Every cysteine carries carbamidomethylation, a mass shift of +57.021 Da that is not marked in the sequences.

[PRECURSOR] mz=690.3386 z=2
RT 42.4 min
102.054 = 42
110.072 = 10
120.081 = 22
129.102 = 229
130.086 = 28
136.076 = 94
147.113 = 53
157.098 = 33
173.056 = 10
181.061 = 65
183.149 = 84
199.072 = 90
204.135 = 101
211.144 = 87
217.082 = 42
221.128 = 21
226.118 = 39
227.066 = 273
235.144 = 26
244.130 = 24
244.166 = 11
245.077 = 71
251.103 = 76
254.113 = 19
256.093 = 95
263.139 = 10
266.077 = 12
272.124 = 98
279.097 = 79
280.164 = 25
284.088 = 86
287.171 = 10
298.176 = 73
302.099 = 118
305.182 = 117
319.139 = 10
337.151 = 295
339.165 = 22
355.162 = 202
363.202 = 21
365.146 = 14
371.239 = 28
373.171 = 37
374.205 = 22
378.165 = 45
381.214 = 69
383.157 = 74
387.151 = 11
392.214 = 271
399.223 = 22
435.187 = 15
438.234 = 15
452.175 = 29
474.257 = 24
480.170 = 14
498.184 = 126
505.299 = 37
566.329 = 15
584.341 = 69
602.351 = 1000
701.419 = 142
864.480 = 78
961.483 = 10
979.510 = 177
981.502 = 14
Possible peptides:
1. EDGVDYVPLSTGK	almost certain
Mods: none
Elemental formula: C60H94N14O23
Error: +0.7 ppm
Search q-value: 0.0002
From protein: Carbon starvation protein CstA (TPE_1676, S6A0F6)
Position in protein: 39-51
Neutral mass: 1378.663 Da
Residues whose order the peaks leave open: E1-D2
Assigned peaks:
y6	602.351
b2-H2O	227.066
y4	392.214
y1-H2O	129.102
y9	979.510
y7	701.419
b5-H2O	498.184
b3	302.099
y3	305.182
y2	204.135
DGV internal	272.124
immonium Y	136.076
PL internal	211.144
b3-H2O	284.088
PL-CO internal	183.149
DY internal	279.097
y8	864.480
DY-CO internal	251.103
b4-H2O	383.157
PLS internal	298.176
b2	245.077
y6-H2O	584.341
y1	147.113
VDY internal	378.165
a2	217.082
a1	102.054
y5	505.299
GV internal	157.098
y1-NH3	130.086
YV-CO internal	235.144
PLS-H2O internal	280.164
PLST internal	399.223
y4-H2O	374.205
GVDY internal	435.187
DGVD internal	387.151
YV internal	263.139
DG internal	173.056
y3-H2O	287.171

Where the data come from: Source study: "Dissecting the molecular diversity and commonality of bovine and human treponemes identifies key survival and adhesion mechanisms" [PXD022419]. Experimental condition: organism: Treponema pedis; material: cell pellet. Digestion of the proteins employed trypsin. The peptides were measured on Q Exactive.